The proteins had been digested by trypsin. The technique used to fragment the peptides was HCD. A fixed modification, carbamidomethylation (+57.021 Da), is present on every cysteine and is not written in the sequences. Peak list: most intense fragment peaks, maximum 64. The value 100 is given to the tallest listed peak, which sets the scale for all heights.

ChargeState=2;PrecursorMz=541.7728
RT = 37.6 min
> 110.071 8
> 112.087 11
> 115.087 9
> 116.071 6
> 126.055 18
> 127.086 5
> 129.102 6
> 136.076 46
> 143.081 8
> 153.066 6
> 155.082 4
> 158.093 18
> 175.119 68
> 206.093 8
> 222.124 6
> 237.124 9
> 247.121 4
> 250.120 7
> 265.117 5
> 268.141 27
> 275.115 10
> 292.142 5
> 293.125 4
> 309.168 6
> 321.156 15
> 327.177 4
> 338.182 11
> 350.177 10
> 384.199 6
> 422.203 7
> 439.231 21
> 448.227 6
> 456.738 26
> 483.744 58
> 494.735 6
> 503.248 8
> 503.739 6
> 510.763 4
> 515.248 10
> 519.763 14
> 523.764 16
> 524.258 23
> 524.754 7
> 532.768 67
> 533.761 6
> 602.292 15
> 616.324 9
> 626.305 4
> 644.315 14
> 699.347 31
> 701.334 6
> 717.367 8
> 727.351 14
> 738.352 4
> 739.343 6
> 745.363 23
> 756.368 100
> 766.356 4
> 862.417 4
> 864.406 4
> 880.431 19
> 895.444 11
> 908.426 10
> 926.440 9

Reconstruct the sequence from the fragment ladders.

From precursor m/z 541.7728 and charge 2+, the neutral mass comes to 1081.531 Da.

y series, read from the C-terminus, beginning at water plus a proton (19.018):
y1 175.119: +156.101 = R
y2 338.182: +163.063 = Y
y3 439.231: +101.049 = T
y4 602.292: +163.061 = Y
y5 699.347: +97.055 = P
y6 756.368: +57.021 = G
MH+ minus the last y ion: 326.17 = a stretch of undetermined residues

b-ion ladder, read starting at the N-terminus, from a single proton (1.007):
b? 327.177: +326.170 = a stretch of undetermined residues
b? 384.199: +57.022 = G
b? 644.315: +260.116 = a gap, perhaps L/I + M(+15.99), or P + Y
b? 745.363: +101.048 = T
b? 908.426: +163.063 = Y
Mass difference, last b ion to MH+ minus H2O: 156.10 = R

Sequence with mass gaps: <326.170>GPYTYR.

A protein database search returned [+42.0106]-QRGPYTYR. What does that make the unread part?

[+42.0106]-QR weighs 326.170, for the gap of 326.170.
Peptide mass: 1081.530 Da (calculated).

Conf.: very strong
Matched peaks: 112.09 is Imm-R-17, 127.09 is internal GP-28, 136.08 is Imm-Y, 143.08 is a1, 155.08 is internal GP, 158.09 is y1-17, 175.12 is y1, 237.12 is internal YT-28, 265.12 is internal YT, 309.17 is b2-18, 321.16 is y2-17, 327.18 is b2, 338.18 is y2, 350.18 is y5^2+, 384.20 is b3, 422.20 is y3-17, 439.23 is y3, 448.23 is y7-17^2+, 456.74 is y7^2+, 532.77 is p-18^2+, 602.29 is y4, 616.32 is a5, 626.31 is b5-18, 644.32 is b5, 699.35 is y5, 717.37 is a6, 727.35 is b6-18, 738.35 is y6-18, 739.34 is y6-17, 745.36 is b6, 756.37 is y6, 880.43 is a7, 895.44 is y7-17, 908.43 is b7